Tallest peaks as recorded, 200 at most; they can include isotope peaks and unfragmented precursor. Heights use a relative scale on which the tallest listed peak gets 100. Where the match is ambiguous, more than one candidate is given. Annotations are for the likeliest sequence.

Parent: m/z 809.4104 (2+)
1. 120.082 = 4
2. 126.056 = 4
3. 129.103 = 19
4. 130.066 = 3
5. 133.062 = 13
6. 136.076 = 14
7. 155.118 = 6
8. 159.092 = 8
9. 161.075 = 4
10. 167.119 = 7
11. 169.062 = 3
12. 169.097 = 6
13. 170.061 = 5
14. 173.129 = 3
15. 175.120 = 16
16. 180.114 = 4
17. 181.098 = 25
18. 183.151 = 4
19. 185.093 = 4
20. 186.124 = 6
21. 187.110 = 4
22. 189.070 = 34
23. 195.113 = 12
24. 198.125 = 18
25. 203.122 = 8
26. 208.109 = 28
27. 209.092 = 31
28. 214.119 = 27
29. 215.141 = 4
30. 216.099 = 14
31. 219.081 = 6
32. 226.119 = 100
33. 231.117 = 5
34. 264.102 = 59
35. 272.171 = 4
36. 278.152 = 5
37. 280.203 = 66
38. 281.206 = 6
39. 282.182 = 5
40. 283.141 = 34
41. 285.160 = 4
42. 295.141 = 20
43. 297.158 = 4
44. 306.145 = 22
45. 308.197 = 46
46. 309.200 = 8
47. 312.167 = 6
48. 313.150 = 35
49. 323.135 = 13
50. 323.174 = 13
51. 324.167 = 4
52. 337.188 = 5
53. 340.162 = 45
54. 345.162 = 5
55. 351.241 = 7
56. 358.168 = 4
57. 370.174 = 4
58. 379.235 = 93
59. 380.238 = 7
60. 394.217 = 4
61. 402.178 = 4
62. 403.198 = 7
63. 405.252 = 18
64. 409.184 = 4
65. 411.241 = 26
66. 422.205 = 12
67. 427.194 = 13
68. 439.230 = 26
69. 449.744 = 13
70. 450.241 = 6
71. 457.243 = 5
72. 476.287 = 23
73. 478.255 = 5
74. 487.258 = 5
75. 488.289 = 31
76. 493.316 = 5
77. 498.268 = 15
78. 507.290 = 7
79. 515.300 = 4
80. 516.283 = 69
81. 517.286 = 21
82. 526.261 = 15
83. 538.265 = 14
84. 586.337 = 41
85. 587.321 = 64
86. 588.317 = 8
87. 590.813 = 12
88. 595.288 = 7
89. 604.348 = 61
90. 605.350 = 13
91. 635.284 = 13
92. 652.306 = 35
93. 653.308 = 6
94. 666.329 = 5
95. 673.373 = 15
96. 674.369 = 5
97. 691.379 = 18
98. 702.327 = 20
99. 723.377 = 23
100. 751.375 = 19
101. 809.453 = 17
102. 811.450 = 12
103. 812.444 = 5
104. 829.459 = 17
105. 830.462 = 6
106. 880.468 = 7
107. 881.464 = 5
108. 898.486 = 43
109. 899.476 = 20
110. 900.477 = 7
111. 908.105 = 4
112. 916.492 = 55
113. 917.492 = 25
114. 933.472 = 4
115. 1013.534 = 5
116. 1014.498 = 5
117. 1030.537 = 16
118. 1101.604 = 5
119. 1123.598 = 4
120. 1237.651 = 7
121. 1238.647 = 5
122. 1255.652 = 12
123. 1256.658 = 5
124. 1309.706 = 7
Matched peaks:
  133.062 y2+
  161.075 internal-MG-CO
  167.119 internal-PP-CO
  169.097 internal-AP
  185.093 internal-SP
  189.070 internal-MG
  195.113 internal-PP
  198.125 a2+
  203.122 internal-VM-CO
  208.109 b2-H2O+
  209.092 b2-NH3+
  214.119 internal-GGV
  216.099 internal-QS
  226.119 b2+
  231.117 internal-VM
  264.102 y3+
  282.182 internal-PLA
  283.141 internal-PQG
  295.141 internal-PQS-H2O
  297.158 internal-APQ
  306.145 b3-NH3+
  308.197 internal-PPL
  309.200 internal-PPL isotope
  313.150 internal-PQS
  323.174 b3+
  340.162 internal-PQGG
  345.162 y4-H2O+
  370.174 internal-SPQG
  379.235 internal-PPLA
  380.238 internal-PPLA isotope
  403.198 b4-NH3+
  405.252 internal-PPPL
  439.230 internal-PQGGV
  476.287 internal-PPPLA
  515.300 b5-H2O+
  516.283 b5-NH3+
  517.286 b5-NH3+ isotope
  538.265 internal-PQSPQ
  586.337 b6-H2O+
  587.321 b6-NH3+
  595.288 internal-PQSPQG
  604.348 b6+
  605.350 b6+ isotope
  702.327 y8+
  811.450 b8-H2O+
  829.459 b8+
  830.462 b8+ isotope
  898.486 b9-H2O+
  916.492 b9+
  917.492 b9+ isotope
  1123.598 b11-H2O+
  1255.652 b13+
  1256.658 b13+ isotope
Proposed peptides:
- QPPPLAPQSPQGGVMGG (very strong)
Elemental formula: C70H112N20O22S
Precursor error: +5.0 ppm
Share of listed intensity explained: 64%
Cleavages seen: 8 of 16
Taxon: Homo sapiens
Order taken from the database: Q1-P2, P4-A6, P7-Q8, P10-G13

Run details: Origin (species): Homo sapiens. Recorded for this sample: strain: HEK293T; material: cells; genotype: Flag-YAP with HA-TAK1 overexpression; extract: anti-Flag immunoprecipitate (YAP). Digested with trypsin. Data were collected with HCD fragmentation on LTQ Orbitrap Elite.